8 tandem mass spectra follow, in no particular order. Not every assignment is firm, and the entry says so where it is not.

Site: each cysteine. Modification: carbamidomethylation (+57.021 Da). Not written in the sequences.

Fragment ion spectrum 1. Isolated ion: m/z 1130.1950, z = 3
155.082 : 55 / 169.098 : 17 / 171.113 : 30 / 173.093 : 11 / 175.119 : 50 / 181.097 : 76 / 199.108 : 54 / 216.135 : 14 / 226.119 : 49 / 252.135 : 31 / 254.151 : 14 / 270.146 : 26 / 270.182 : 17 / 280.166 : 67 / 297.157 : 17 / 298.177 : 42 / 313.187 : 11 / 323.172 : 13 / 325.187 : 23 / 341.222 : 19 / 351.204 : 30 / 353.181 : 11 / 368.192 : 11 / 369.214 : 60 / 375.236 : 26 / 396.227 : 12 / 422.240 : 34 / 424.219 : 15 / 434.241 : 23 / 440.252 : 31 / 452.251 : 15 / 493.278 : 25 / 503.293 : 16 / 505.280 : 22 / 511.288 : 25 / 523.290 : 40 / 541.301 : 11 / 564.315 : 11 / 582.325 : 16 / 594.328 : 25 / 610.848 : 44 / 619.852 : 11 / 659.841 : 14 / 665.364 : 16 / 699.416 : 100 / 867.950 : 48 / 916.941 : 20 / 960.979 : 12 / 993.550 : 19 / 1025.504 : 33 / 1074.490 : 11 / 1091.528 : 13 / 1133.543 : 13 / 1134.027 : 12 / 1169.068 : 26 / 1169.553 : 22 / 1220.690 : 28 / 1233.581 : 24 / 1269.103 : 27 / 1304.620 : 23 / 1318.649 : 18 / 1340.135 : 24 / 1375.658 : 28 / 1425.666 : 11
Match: ATAPTVAAAAEATDEADAEQADARPQS(+79.97)PVQSIR (0.99)
Modified residues: phosphorylation on S27
Formula: C136H223N42O57P
Calculated mass: 3387.5580 Da
Share of listed intensity explained: 80%
Cleavages seen: 10 of 32
Measured neutral mass: 3387.563 Da
Order not shown by the fragments: A1-T2, A3-V6, A7-D14, E15-D17, A18-D22, A23-R24, P25-S27, P28-V29, S31-I32
Matched peaks: 175.119: y1 +R | 375.236: y3 +SI | 503.293: y4 +Q | 699.416: y6 +PV | 1091.528: y9 +PQS(+79.97) | 1318.649: y11 +AR | 659.841: y11^2+ | 916.941: y16^2+ | 1074.490: y19^2+ +EAD | 173.093: b2 +AT | 541.301: b6 | 993.550: y9-H3PO4 | 1220.690: y11-H3PO4 | 610.848: y11-H3PO4^2+ | 867.950: y16-H3PO4^2+ | 960.979: y18-H3PO4^2+ | 1025.504: y19-H3PO4^2+ | 1133.543: y21-H3PO4^2+ | 1169.068: y22-H3PO4^2+ | 1233.581: y23-H3PO4^2+ | 1269.103: y24-H3PO4^2+ | 1304.620: y25-H3PO4^2+ | 1340.135: y26-H3PO4^2+ | 1375.658: y27-H3PO4^2+ | 155.082: b2-H2O | 226.119: b3-H2O | 323.172: b4-H2O | 424.219: b5-H2O | 523.290: b6-H2O | 594.328: b7-H2O | 665.364: b8-H2O | 216.135: a3 | 169.098: internal AP | 171.113: internal VA | 181.097: internal PT-H2O | 199.108: internal PT | 252.135: internal TAP-H2O | 270.146: internal TAP | 280.166: internal PTV-H2O | 298.177: internal PTV | 313.187: internal VAAA | 325.187: internal PVQ | 369.214: internal APTV | 440.252: internal PTVAA | 511.288: internal PTVAAA

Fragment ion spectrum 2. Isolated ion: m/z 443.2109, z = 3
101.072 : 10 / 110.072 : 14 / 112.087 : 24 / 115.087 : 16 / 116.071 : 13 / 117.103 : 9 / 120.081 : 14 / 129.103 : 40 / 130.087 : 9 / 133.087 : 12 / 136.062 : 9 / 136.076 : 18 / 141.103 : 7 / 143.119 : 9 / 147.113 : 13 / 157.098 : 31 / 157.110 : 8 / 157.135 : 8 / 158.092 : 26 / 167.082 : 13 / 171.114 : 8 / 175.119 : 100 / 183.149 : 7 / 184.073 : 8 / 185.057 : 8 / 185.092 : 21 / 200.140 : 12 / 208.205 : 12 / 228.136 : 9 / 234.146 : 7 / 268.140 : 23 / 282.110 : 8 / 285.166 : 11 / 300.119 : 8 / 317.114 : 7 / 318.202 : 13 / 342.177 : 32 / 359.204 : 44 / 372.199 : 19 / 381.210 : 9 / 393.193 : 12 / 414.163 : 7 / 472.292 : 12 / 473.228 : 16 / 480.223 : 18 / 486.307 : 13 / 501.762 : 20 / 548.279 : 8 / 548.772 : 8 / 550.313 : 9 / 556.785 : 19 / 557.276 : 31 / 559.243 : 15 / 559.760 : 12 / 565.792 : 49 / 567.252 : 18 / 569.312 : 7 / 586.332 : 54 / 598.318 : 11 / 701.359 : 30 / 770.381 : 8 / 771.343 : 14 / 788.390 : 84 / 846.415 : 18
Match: VQRPS(+79.97)LSSSMR (0.90) or VQRPSLS(+79.97)SSMR (0.05)
Modified residues: phosphorylation on S5
Formula: C50H91N18O20PS
Calculated mass: 1326.6115 Da
Share of listed intensity explained: 29%
Cleavages seen: 5 of 10
Measured neutral mass: 1326.611 Da
Order not shown by the fragments: V1-Q2, R3-L6, S9-M10
Matched peaks for the leading candidate: 175.119: y1 +R | 393.193: y3 +SM | 480.223: y4 +S | 567.252: y5 +S | 228.136: b2 +VQ | 157.110: y1-H2O | 158.092: y1-NH3 | 846.415: y8-H3PO4 | 501.762: y9-H3PO4^2+ | 565.792: y10-H3PO4^2+ | 550.313: b5-H3PO4 | 200.140: a2 | 101.072: immonium Q | 112.087: immonium R-NH3

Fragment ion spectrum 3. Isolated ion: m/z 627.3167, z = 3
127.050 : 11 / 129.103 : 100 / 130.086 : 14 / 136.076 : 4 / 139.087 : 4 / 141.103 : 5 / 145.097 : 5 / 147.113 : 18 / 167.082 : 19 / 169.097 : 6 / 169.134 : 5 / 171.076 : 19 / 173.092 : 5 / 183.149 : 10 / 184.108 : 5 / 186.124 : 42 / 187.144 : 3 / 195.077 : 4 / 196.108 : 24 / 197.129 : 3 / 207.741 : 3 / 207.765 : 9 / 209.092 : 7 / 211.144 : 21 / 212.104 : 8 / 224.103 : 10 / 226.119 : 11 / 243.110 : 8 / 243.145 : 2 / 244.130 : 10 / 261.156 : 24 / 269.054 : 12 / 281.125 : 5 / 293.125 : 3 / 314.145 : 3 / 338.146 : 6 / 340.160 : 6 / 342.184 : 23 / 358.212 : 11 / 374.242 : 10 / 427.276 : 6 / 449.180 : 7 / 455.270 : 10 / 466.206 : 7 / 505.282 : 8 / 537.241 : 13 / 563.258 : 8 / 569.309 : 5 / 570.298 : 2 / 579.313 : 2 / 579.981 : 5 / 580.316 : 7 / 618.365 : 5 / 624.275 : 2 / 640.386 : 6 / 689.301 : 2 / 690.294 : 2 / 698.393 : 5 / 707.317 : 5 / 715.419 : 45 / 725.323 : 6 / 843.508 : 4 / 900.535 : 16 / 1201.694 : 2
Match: TS(+79.97)PNQASTIGKPLMINK (0.90) or T(+79.97)SPNQASTIGKPLMINK (0.10)
Modified residues: phosphorylation on S2
Formula: C77H135N22O28PS
Calculated mass: 1878.9274 Da
Share of listed intensity explained: 52%
Cleavages seen: 10 of 16
Measured neutral mass: 1878.928 Da
Order not shown by the fragments: T1-S2, P3-A6, S7-I9
Matched peaks for the leading candidate: 147.113: y1 +K | 261.156: y2 +N | 374.242: y3 +I | 505.282: y4 +M | 618.365: y5 +L | 715.419: y6 +P | 358.212: y6^2+ | 843.508: y7 +K | 900.535: y8 +G | 1201.694: y11 +STI | 269.054: b2 +TS(+79.97) | 129.103: y1-H2O | 130.086: y1-NH3 | 243.145: y2-H2O | 244.130: y2-NH3 | 698.393: y6-NH3 | 171.076: b2-H3PO4 | 314.145: internal NQA | 340.160: internal PNQ | 342.184: internal PLM | 455.270: internal PLMI | 569.309: internal PLMIN

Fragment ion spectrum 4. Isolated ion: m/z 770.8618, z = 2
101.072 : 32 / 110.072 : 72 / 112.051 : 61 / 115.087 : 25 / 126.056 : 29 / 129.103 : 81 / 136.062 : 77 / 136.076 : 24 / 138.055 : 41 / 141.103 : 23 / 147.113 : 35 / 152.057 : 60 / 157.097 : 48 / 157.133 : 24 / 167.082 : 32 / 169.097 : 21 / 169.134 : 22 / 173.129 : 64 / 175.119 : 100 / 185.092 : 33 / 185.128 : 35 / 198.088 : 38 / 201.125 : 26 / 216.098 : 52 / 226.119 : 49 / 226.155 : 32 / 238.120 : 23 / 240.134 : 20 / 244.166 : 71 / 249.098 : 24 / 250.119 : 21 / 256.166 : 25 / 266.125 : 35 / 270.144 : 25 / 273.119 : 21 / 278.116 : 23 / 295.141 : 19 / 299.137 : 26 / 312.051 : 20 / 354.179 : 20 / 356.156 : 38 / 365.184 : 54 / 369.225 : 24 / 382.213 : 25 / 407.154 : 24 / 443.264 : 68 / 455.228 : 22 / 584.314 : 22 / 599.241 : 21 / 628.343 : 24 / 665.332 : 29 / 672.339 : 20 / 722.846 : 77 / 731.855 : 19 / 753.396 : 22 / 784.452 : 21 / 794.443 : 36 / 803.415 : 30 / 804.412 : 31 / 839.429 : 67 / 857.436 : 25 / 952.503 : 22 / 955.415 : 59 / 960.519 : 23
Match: VGTNTIGEAVTSS(+79.97)PK (0.70) or VGTNTIGEAVTS(+79.97)SPK (0.10) or VGTNTIGEAVT(+79.97)SSPK (0.10)
Measured neutral mass: 1539.709 Da
Matched peaks for the leading candidate: 147.113: y1 +K | 244.166: y2 +P | 599.241: y5 +TSS(+79.97) | 955.415: y9 | 157.097: b2 +VG | 226.155: y2-H2O | 857.436: y9-H3PO4 | 672.339: y14-H3PO4^2+ | 240.134: b3-H2O | 354.179: b4-H2O | 455.228: b5-H2O | 129.103: a2

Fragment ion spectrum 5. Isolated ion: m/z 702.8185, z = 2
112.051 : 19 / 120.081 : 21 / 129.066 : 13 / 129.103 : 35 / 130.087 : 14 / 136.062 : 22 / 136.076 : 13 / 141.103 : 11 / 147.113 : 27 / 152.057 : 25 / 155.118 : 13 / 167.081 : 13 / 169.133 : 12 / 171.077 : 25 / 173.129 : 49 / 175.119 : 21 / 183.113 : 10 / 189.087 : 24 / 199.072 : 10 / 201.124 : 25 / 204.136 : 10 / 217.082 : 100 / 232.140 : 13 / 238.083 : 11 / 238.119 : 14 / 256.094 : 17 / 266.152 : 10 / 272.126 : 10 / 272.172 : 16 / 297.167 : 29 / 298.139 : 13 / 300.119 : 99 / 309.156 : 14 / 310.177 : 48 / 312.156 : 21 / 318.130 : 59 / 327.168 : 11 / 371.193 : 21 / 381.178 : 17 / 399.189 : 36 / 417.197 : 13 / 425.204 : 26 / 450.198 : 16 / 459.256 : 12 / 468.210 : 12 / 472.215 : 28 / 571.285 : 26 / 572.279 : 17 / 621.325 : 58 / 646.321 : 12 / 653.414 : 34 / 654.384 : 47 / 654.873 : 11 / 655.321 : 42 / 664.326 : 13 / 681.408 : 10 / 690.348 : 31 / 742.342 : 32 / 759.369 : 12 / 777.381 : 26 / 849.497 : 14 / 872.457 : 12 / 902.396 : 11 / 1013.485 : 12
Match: TDTVISS(+79.97)PVDYK (0.85) or TDTVIS(+79.97)SPVDYK (0.15)
Modified residues: phosphorylation on S7
Formula: C58H94N13O25P
Calculated mass: 1403.6221 Da
Share of listed intensity explained: 43%
Cleavages seen: 7 of 11
Measured neutral mass: 1403.622 Da
Order not shown by the fragments: T1-D2, I5-S7, P8-V9
Matched peaks for the leading candidate: 147.113: y1 +K | 310.177: y2 +Y | 425.204: y3 +D | 621.325: y5 +PV | 217.082: b2 +TD | 318.130: b3 +T | 417.197: b4 +V | 129.103: y1-H2O | 130.087: y1-NH3 | 690.348: y6-H3PO4 | 777.381: y7-H3PO4 | 199.072: b2-H2O | 300.119: b3-H2O | 399.189: b4-H2O | 189.087: a2 | 312.156: internal PVD | 136.076: immonium Y

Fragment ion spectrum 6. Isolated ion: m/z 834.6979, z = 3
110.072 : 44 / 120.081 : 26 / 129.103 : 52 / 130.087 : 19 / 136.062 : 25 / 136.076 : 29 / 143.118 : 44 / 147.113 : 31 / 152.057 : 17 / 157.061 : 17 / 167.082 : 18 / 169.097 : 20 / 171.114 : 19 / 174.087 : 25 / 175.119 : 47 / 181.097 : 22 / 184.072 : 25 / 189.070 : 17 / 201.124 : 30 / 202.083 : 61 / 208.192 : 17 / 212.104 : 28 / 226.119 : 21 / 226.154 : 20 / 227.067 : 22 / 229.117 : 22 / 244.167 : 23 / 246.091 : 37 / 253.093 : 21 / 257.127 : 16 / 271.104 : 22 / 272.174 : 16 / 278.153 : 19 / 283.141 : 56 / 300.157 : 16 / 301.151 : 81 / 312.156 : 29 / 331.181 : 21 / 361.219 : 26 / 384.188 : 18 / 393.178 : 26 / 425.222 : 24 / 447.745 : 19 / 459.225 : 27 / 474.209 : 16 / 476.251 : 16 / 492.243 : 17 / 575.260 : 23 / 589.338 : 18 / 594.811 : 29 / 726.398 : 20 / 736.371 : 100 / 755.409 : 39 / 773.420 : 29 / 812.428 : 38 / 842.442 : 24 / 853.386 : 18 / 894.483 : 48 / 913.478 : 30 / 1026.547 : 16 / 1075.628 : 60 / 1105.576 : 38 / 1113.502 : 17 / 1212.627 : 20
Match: NSVLSNYSS(+79.97)PST(+79.97)PNPAHLDVSR (0.40) or NSVLSNYS(+79.97)SPST(+79.97)PNPAHLDVSR (0.10) or NSVLS(+79.97)NYSSPST(+79.97)PNPAHLDVSR (0.10) or NSVLSNYSSPS(+79.97)T(+79.97)PNPAHLDVSR (0.10)
Measured neutral mass: 2501.072 Da
Matched peaks for the leading candidate: 175.119: y1 +R | 361.219: y3 +VS | 476.251: y4 +D | 589.338: y5 +L | 726.398: y6 +H | 894.483: y8 +PA | 447.745: y8^2+ | 1105.576: y10 +PN | 202.083: b2 +NS | 301.151: b3 +V | 459.225: y4-NH3 | 594.811: y11-H3PO4^2+ | 184.072: b2-H2O | 283.141: b3-H2O | 174.087: a2 | 110.072: immonium H | 136.076: immonium Y

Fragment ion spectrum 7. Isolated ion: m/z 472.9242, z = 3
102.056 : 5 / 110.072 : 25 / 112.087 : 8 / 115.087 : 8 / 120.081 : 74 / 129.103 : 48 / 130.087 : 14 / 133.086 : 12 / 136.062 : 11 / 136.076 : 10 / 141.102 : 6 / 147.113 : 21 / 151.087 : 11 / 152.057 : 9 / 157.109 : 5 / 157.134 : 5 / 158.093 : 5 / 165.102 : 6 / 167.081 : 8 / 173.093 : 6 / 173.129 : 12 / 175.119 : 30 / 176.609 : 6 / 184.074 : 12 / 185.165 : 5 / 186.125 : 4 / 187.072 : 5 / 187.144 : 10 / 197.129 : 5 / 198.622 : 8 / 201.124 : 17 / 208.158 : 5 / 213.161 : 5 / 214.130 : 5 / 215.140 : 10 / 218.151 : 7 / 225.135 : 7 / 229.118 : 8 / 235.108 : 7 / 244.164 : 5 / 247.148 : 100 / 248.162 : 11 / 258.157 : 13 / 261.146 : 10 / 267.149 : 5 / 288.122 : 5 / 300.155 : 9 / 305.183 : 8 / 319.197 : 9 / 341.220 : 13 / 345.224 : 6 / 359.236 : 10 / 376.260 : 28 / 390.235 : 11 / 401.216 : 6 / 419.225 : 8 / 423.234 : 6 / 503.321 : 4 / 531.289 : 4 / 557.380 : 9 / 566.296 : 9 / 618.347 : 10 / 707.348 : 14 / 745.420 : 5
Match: LTADVDALDIAATK (0.90)
Modified residues: none
Formula: C61H105N15O23
Calculated mass: 1415.7508 Da
Share of listed intensity explained: 21%
Cleavages seen: 8 of 13
Measured neutral mass: 1415.751 Da
Order not shown by the fragments: L1-T2, D4-L8
Matched peaks: 147.113: y1 +K | 248.162: y2 +T | 319.197: y3 +A | 390.235: y4 +A | 503.321: y5 +I | 618.347: y6 +D | 566.296: y11^2+ | 215.140: b2 +LT | 129.103: y1-H2O | 130.087: y1-NH3 | 197.129: b2-H2O | 187.144: a2

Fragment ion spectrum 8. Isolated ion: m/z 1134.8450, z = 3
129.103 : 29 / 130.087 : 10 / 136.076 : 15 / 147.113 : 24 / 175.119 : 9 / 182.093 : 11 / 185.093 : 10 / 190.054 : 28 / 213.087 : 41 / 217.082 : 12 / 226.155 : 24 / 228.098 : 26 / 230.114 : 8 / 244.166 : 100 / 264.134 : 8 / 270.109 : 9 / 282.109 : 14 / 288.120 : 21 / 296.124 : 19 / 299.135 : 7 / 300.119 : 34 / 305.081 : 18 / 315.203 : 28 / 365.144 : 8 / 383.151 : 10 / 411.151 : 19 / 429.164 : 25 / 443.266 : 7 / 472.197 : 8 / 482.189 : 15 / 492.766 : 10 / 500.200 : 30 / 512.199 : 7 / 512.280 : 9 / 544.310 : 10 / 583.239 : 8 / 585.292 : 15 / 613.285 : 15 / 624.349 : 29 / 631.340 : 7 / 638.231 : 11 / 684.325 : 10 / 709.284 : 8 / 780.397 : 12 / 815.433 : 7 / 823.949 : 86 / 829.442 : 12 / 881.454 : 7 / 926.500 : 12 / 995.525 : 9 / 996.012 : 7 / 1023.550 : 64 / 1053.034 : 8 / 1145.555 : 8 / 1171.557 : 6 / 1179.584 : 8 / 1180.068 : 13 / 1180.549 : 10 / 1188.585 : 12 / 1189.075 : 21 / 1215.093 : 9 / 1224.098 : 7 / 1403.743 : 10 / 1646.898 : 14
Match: GSTPDSEALAS(+79.97)SDDEVDPLRQEPPPTSTQAPK (0.50) or GSTPDSEALASS(+79.97)DDEVDPLRQEPPPTSTQAPK (0.35)
Measured neutral mass: 3401.513 Da
Matched peaks for the leading candidate: 147.113: y1 +K | 244.166: y2 +P | 315.203: y3 +A | 443.266: y4 +Q | 544.310: y5 +T | 631.340: y6 +S | 829.442: y8 +PT | 926.500: y9 +P | 1023.550: y10 +P | 512.280: y10^2+ | 1646.898: y15 | 823.949: y15^2+ | 881.454: y16^2+ +D | 995.525: y18^2+ +EV | 1053.034: y19^2+ +D | 129.103: y1-H2O | 130.087: y1-NH3 | 226.155: y2-H2O | 815.433: y15-NH3^2+ | 1145.555: y21-NH3^2+ | 1188.585: y22-H3PO4^2+ | 1224.098: y23-H3PO4^2+ | 228.098: b3-H2O | 185.093: internal PD-CO | 213.087: internal PD | 217.082: internal SE | 230.114: internal TQ | 270.109: internal SEA-H2O | 282.109: internal PDS-H2O | 288.120: internal SEA | 300.119: internal PDS | 429.164: internal PDSE | 500.200: internal PDSEA | 613.285: internal PDSEAL | 624.349: internal PLRQE

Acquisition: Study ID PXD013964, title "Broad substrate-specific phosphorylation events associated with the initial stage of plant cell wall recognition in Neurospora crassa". organism=Neurospora crassa. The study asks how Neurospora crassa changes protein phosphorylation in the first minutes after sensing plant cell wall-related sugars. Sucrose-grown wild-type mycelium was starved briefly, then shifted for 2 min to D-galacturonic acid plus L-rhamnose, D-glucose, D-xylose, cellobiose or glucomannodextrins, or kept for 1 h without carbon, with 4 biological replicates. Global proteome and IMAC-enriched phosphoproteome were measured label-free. Protease: trypsin. Instrument: Q Exactive.